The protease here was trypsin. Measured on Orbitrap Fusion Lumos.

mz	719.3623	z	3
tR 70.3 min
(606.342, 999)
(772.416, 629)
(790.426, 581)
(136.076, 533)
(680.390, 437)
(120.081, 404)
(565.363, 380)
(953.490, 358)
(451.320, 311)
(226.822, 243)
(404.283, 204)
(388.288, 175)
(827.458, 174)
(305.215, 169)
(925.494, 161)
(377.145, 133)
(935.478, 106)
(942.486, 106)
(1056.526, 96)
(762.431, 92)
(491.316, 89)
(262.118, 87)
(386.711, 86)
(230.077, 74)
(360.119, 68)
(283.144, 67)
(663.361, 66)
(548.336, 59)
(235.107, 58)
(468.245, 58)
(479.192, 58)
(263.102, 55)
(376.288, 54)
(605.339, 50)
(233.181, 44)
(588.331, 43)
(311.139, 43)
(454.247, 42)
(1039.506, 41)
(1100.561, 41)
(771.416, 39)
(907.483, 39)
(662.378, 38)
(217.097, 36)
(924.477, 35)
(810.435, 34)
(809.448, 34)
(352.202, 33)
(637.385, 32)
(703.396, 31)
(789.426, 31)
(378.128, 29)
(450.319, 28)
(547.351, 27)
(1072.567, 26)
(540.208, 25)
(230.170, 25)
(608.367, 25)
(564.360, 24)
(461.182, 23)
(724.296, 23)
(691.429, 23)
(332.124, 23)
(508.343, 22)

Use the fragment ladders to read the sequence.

The uncharged mass of the precursor at m/z 719.3623 (3+) is 2155.065 Da.

The y-ion series, read from the C-terminus, with a start of 19.018 (water plus a proton):
y1 451.320: +432.302 = K(+304.21)
y2 565.363: +114.043 = N
y3 680.390: +115.027 = D
y4 827.458: +147.068 = F
y5 942.486: +115.028 = D
y6 1056.526: +114.040 = N
Remainder from the last y ion to MH+: 1099.55 = an unresolved gap

b ladder from the N-terminus, baseline proton = 1.007:
b1 404.283: +403.276 = V with the terminal +304.21
b2 491.316: +87.033 = S
b3 606.342: +115.026 = D
b4 703.396: +97.054 = P
b5 790.426: +87.030 = S
b6 953.490: +163.064 = Y
b7 1100.561: +147.071 = F

(tmtpro)-VSDPSYFNDFDNK(tmtpro), calculated mass 2155.072 Da, is the peptide that was matched.

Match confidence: 99%
Peak labels: 606.34 b3 | 772.42 b5-18 | 790.43 b5 | 136.08 imm Y | 680.39 y3 | 120.08 imm F | 565.36 y2 | 953.49 b6 | 451.32 y1 | 404.28 b1 | 827.46 y4 | 305.22 intact tag | 925.49 a6 | 377.15 int. FND | 935.48 b6-18 | 942.49 y5 | 1056.53 y6 | 762.43 a5 | 491.32 b2 | 262.12 int. FN | 230.08 int. ND | 283.14 int. YF-28 | 663.36 y3-17 | 548.34 y2-17 | 235.11 int. DF-28 | 263.10 int. DF | 376.29 a1 | 588.33 b3-18 | 311.14 int. YF | 1039.51 y6-17 | 1100.56 b7 | 662.38 y3-18 | 924.48 y5-18 | 810.44 y4-17 | 809.45 y4-18 | 703.40 b4 | 378.13 int. DFD | 547.35 y2-18 | 1072.57 a7 | 540.21 int. YFND | 724.30 int. PSYFND